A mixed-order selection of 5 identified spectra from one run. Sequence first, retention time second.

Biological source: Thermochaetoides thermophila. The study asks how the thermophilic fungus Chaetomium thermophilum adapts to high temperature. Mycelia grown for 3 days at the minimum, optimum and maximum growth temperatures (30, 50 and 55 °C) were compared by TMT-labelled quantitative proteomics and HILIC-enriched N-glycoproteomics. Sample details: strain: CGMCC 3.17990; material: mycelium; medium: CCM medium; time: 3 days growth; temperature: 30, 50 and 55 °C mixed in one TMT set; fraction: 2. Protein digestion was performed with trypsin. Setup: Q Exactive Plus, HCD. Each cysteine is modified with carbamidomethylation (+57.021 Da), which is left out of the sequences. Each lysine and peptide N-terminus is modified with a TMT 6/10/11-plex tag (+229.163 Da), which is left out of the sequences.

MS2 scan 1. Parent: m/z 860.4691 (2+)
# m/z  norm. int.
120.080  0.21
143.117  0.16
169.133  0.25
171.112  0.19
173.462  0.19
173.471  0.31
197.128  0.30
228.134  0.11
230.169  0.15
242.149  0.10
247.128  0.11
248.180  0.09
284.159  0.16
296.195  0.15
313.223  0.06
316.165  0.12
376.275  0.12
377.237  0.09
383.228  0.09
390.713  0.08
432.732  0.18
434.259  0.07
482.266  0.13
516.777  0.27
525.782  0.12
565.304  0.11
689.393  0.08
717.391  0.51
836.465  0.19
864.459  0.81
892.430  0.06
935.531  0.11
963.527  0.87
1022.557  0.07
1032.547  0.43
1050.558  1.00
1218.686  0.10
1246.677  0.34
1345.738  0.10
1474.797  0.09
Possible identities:
- FGPWFVSPVVAGLD (0.99)
Annotation: 247.128 [y2]; 377.237 [b1]; 434.259 [b2]; 717.391 [b4]; 864.459 [b5]; 963.527 [b6]; 1050.558 [b7]; 1246.677 [b9]; 1345.738 [b10]; 1032.547 [b7-H2O]; 689.393 [a4]; 836.465 [a5]; 935.531 [a6]; 1022.557 [a7]; 1218.686 [a9]; 143.117 [int. VA-CO]; 169.133 [int. PV-CO]; 171.112 [int. VA]; 197.128 [int. PV]; 228.134 [int. VAG]; 242.149 [int. AGL]; 284.159 [int. VSP]; 296.195 [int. PVV]; 383.228 [int. VSPV]; 120.080 [immonium F]; 230.169 [cleaved tag]
Elution time: 38.2 minutes

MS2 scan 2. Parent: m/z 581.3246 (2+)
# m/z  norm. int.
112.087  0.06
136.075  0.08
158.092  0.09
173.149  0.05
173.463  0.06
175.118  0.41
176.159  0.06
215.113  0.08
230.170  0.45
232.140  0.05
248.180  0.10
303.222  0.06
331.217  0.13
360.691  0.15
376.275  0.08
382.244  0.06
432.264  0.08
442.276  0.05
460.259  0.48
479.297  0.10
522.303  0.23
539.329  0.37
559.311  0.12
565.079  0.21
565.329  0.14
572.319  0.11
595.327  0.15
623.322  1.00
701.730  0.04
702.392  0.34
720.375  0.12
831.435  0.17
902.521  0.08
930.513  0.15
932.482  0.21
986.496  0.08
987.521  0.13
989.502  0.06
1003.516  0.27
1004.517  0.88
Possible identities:
- TEYPPLGR (0.99)
Annotation: 175.118 [y1]; 232.140 [y2]; 442.276 [y4]; 539.329 [y5]; 702.392 [y6]; 831.435 [y7]; 331.217 [b1]; 460.259 [b2]; 623.322 [b3]; 720.375 [b4]; 930.513 [b6]; 158.092 [y1-NH3]; 215.113 [y2-NH3]; 522.303 [y5-NH3]; 303.222 [a1]; 432.264 [a2]; 595.327 [a3]; 902.521 [a6]; 572.319 [parent-H2O²⁺]; 112.087 [immonium R-NH3]; 136.075 [immonium Y]; 230.170 [cleaved tag]
Elution time: 15.4 minutes

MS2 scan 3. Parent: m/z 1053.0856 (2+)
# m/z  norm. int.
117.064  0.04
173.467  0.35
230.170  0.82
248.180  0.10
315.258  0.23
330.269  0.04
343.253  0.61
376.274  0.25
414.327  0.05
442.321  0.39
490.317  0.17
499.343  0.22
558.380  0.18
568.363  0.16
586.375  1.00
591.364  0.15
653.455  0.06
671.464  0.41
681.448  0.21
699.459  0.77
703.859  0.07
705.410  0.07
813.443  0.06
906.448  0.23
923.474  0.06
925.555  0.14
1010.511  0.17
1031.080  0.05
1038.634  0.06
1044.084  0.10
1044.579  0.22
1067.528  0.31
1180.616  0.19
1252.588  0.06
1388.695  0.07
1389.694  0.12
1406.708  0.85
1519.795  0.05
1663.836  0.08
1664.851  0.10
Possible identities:
- LVGSIPELGSW[Dioxidation]NTNK (0.90)
Annotation: 376.274 [y1]; 490.317 [y2]; 591.364 [y3]; 705.410 [y4]; 923.474 [y5]; 1010.511 [y6]; 1067.528 [y7]; 1180.616 [y8]; 1406.708 [y10]; 703.859 [y10²⁺]; 1519.795 [y11]; 1663.836 [y13]; 343.253 [b1]; 442.321 [b2]; 499.343 [b3]; 586.375 [b4]; 699.459 [b5]; 925.555 [b7]; 1038.634 [b8]; 906.448 [y5-NH3]; 1388.695 [y10-H2O]; 1389.694 [y10-NH3]; 568.363 [b4-H2O]; 681.448 [b5-H2O]; 315.258 [a1]; 414.327 [a2]; 558.380 [a4]; 671.464 [a5]; 1044.084 [parent-H2O²⁺]; 1044.579 [parent-NH3²⁺]; 230.170 [cleaved tag]; 1664.851 [y13 M+1]
Elution time: 29.5 minutes

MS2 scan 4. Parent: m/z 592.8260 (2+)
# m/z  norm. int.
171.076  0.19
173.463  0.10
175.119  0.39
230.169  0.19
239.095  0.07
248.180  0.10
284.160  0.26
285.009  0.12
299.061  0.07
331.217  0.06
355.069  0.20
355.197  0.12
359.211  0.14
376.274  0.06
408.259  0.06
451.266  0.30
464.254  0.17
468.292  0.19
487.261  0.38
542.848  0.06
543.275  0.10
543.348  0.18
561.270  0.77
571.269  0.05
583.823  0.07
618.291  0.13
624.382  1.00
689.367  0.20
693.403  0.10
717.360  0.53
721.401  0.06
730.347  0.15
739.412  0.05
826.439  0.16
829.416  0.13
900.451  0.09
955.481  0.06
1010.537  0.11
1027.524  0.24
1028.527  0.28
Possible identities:
- ESN[Deamidated]GVPPVR (0.99)
Annotation: 175.119 [y1]; 468.292 [y4]; 624.382 [y6]; 739.412 [y7]; 826.439 [y8]; 359.211 [b1]; 561.270 [b3]; 618.291 [b4]; 717.360 [b5]; 1010.537 [b8]; 451.266 [y4-NH3]; 331.217 [a1]; 689.367 [a5]; 583.823 [parent-H2O²⁺]; 230.169 [cleaved tag]
Elution time: 10.6 minutes

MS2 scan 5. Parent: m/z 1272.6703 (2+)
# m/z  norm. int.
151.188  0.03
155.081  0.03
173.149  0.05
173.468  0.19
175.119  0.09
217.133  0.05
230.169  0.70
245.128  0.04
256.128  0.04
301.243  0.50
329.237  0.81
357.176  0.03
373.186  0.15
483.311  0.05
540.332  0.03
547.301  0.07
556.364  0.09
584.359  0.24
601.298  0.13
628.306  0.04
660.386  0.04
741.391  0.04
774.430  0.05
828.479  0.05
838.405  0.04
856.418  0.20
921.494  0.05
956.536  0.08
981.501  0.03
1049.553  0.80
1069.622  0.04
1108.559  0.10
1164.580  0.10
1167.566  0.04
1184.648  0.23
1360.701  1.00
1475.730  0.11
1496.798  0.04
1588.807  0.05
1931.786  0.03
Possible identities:
- VPGTPFQLDPVN[Deamidated]GAFNIGAMIR (0.99)
Annotation: 175.119 [y1]; 547.301 [y5]; 660.386 [y6]; 774.430 [y7]; 921.494 [y8]; 1049.553 [y10]; 1164.580 [y11]; 1360.701 [y13]; 1475.730 [y14]; 1588.807 [y15]; 1108.559 [y21²⁺]; 329.237 [b1]; 483.311 [b3]; 584.359 [b4]; 828.479 [b6]; 956.536 [b7]; 1069.622 [b8]; 1184.648 [b9]; 301.243 [a1]; 556.364 [a4]; 155.081 [int. PG]; 217.133 [int. PF-CO]; 245.128 [int. PF]; 256.128 [int. PGT]; 357.176 [int. QLD]; 373.186 [int. PFQ]; 601.298 [int. PFQLD]; 628.306 [int. PGTPFQ]; 230.169 [cleaved tag]
Elution time: 35.2 minutes